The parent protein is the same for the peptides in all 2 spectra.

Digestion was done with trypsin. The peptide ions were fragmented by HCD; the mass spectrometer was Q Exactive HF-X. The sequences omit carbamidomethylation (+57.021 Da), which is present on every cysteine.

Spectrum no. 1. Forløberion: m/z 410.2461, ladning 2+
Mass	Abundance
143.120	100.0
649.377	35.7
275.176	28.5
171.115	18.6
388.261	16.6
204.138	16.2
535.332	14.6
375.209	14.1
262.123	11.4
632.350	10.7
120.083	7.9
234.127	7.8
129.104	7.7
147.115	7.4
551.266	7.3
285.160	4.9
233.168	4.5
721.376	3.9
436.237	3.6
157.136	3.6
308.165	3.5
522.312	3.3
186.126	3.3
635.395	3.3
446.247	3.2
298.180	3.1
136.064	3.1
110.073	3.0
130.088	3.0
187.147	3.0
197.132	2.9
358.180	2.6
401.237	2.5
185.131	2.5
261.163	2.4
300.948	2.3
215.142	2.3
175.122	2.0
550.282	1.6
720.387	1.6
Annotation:
120.083: imm(F)
129.104: y1-H2O
130.088: y1-NH3
143.120: a2
147.115: y1
157.136: int(LA-CO)
171.115: b2
185.131: int(LA)
186.126: y2-H2O
204.138: y2
233.168: int(FL-CO)
234.127: int(NF-CO)
261.163: int(FL)
262.123: int(NF)
275.176: y3
285.160: b3
375.209: int(LNF)
388.261: y4
401.237: precursor-H2O^2+
446.247: int(NFLA)
535.332: y5
632.350: y6-NH3
649.377: y6
Possible sequences: {"GLNFLAGK": 0.99}

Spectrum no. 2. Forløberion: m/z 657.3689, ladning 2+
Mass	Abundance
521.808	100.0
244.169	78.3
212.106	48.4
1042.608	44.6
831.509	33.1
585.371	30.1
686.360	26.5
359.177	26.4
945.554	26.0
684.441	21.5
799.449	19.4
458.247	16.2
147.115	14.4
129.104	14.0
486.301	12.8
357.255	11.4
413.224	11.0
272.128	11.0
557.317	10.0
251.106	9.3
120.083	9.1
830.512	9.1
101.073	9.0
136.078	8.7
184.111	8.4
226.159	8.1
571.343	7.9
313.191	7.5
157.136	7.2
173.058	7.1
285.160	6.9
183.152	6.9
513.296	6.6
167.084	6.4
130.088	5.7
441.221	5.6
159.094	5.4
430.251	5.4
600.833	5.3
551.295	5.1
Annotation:
120.083: imm(F)
129.104: y1-H2O
130.088: y1-NH3
147.115: y1
173.058: b2
184.111: int(PN-CO)
212.106: int(PN)
226.159: y2-H2O
244.169: y2
272.128: b3
357.255: y3
359.177: int(PNF)
458.247: int(VPNF)
486.301: y4
513.296: y9-NH3^2+
521.808: y9^2+
557.317: int(PNFVV)
571.343: y10^2+
585.371: y5
684.441: y6
686.360: int(PNFVVE)
831.509: y7
945.554: y8
1042.608: y9
Possible sequences: {"GDVPNFVVEIPK": 0.99}

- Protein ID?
  Glucose-6-phosphate isomerase (pgi, A0A1D2LA04, Brochothrix thermosphacta).

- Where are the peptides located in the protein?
  GLNFLAGK (349-356), GDVPNFVVEIPK (376-387).

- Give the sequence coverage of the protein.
  The coverage comes to 20 of 450 residues, or 4%.